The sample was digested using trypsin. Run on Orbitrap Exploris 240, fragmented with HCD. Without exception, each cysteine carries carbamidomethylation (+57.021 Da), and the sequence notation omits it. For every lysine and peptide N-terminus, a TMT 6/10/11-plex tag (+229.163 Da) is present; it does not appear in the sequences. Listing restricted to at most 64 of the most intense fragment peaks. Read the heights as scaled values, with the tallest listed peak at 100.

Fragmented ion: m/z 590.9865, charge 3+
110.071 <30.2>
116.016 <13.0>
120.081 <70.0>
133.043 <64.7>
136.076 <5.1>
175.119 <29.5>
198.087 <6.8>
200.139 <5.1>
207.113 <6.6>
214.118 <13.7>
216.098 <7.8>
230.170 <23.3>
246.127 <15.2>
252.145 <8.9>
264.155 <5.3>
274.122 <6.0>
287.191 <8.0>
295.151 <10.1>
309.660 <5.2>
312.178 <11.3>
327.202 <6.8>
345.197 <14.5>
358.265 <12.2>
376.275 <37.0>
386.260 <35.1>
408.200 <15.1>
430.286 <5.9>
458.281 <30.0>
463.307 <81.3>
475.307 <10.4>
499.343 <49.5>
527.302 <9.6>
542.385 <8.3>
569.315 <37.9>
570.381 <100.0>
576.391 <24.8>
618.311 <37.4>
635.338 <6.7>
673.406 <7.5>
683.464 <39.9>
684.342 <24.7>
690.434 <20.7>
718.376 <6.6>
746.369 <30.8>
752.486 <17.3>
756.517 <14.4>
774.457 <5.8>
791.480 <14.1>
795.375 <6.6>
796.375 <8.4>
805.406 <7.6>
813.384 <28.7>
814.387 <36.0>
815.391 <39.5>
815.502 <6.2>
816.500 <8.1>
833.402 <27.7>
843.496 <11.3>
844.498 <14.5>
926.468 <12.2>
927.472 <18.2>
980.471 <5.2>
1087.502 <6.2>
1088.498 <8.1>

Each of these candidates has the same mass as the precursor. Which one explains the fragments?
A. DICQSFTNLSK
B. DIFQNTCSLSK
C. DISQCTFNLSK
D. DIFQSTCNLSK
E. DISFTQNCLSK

The peptide is DICQSFTNLSK (A).

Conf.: 99%
Fragment annotation:
- 376.275: y1
- 463.307: y2
- 576.391: y3
- 690.434: y4
- 791.480: y5
- 345.197: b1
- 458.281: b2
- 618.311: b3
- 746.369: b4
- 833.402: b5
- 980.471: b6
- 358.265: y1-H2O
- 673.406: y4-NH3
- 774.457: y5-NH3
- 815.391: b5-H2O
- 430.286: a2
- 718.376: a4
- 805.406: a5
- 120.081: Imm-F
- 133.043: Imm-C(cam)
- 230.170: whole tag